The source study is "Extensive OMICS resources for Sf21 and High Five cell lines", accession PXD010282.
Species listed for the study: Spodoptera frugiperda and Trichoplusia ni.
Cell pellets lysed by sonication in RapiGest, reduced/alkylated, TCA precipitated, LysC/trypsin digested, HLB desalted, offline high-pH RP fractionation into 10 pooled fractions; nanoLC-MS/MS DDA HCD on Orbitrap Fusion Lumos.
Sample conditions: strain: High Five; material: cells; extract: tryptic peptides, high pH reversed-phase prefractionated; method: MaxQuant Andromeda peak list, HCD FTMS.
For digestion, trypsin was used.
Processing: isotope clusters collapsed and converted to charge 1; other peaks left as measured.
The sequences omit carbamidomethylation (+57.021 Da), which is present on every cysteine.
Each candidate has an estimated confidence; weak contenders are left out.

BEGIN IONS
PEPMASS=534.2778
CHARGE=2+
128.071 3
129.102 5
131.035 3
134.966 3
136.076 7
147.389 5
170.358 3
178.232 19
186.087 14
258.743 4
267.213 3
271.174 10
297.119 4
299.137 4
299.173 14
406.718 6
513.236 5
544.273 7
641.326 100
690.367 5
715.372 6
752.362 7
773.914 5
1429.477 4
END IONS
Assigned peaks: y5 = 544.273, y6 = 641.326, b3 = 186.087, b4 = 299.173, y1-H2O = 129.102, y7-NH3 = 752.362
Best hit: GGALQPPADNK
Estimated probability: 90%
Modifications: none
Chemical formula: C45H74N14O16
Calculated monoisotopic mass: 1066.5407 Da
Mass error: +0.3 ppm
Backbone bonds with an ion: 4 of 10
Source protein: non-specific serine/threonine protein kinase (LOC113501576, A0A7E5WD53)
Residues: 410-420
Organism: Trichoplusia ni
Observed mass: 1066.541 Da
Residues whose order the peaks leave open: G1-A3, P7-K11